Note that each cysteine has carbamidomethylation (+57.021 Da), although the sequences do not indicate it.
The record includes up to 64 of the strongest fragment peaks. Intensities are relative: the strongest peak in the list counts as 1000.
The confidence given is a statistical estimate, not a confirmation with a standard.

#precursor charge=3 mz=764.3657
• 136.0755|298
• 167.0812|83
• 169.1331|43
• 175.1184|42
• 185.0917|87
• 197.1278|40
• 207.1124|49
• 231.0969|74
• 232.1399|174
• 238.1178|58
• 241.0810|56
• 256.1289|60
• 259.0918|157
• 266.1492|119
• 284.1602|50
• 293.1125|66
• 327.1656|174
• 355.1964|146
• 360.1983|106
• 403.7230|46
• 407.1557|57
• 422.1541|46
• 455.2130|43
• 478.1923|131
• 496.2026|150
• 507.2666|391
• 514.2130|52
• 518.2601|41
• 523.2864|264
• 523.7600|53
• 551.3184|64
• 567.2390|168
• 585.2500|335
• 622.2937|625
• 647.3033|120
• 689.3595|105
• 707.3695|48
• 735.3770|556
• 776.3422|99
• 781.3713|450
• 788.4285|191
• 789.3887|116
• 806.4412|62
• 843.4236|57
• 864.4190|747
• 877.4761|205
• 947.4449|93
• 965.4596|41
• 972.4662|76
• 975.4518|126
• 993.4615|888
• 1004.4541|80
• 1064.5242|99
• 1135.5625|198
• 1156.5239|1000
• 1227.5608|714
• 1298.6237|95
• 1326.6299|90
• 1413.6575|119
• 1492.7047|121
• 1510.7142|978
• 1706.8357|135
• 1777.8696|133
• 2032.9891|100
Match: EEPSAAPVPSVAYEELDFQGR [99%]
Molecular formula: C101H151N25O36
Calculated mass: 2290.0754 Da
Intensity explained: 88%
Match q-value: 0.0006
Residues whose order the peaks leave open: P3-A5, P7-V8
Matched peaks: y1 at 175.1184, y2 at 232.1399, y3 at 360.1983, y4 at 507.2666, y5 at 622.2937, y6 at 735.3770, y7 at 864.4190, y8 at 993.4615, y9 at 1156.5239, y10 at 1227.5608, y11 at 1326.6299, y12 at 1413.6575, y13 at 1510.7142, y15 at 1706.8357, y16 at 1777.8696, y19 at 2032.9891, b2 at 259.0918, b5 at 514.2130, b6 at 585.2500, b8 at 781.3713, b10 at 965.4596, b11 at 1064.5242, b12 at 1135.5625, b13 at 1298.6237, y8-H2O at 975.4518, y13-H2O at 1492.7047, b2-H2O at 241.0810, b5-H2O at 496.2026, b6-H2O at 567.2390, b10-H2O at 947.4449, a2 at 231.0969, internal PS-H2O at 167.0812, internal PV-CO at 169.1331, internal PS at 185.0917, internal PV at 197.1278, internal PSA-H2O at 238.1178, internal PSA at 256.1289, internal VPS-H2O at 266.1492, internal VPS at 284.1602, internal YE at 293.1125, internal PSAA at 327.1656, internal PSVA at 355.1964, internal YEE at 422.1541, internal PSVAY at 518.2601, internal PSAAPV at 523.2864, internal PVPSVA at 551.3184, internal PSVAYE at 647.3033, imm(Y) at 136.0755

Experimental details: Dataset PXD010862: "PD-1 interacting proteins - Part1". Organism: Mus musculus. Short-term expanded CD4+ T cells were lysed in n-dodecyl-β-maltoside buffer. Affinity purification was on Strep-Tactin beads with D-biotin elution, then tryptic digestion. Analysis was on an Orbitrap Fusion Lumos using DDA HCD for the spectral library and SWATH-MS for quantification. Conditions of this sample: material: CD4+ effector T cells; extract: Strep-Tactin affinity purification of PD-1 complexes. Protease used: trypsin. Mass spectrometer used: Orbitrap Fusion Lumos. The software merged each recognised isotope cluster into one peak at charge 1.